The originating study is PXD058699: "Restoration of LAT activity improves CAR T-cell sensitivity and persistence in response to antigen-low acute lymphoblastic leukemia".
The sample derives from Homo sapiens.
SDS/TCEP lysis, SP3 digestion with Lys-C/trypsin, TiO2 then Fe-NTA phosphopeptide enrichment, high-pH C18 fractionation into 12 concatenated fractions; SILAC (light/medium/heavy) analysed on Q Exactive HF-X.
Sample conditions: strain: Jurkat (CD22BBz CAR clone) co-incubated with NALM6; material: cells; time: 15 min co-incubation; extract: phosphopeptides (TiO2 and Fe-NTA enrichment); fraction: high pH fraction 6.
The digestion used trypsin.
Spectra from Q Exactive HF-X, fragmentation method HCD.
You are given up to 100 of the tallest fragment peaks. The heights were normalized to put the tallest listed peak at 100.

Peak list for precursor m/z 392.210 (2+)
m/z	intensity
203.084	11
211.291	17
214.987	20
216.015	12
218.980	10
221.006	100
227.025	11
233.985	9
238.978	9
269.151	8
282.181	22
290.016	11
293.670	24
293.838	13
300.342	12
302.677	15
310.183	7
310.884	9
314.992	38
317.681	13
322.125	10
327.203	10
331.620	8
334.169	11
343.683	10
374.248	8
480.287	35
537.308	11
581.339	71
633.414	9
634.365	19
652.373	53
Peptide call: MATGLER(+6)
Probability: 98%
Monoisotopic mass: 782.4052 Da
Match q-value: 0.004
Protein's organism: Homo sapiens
Order not fixed by the main ion series: G4-L5, E6-R7
What each peak is:
y5 581.339
y6 652.373
y4 480.287
y6-H2O 634.365
y6-H2O++ 317.681
b2 203.084
y2 310.183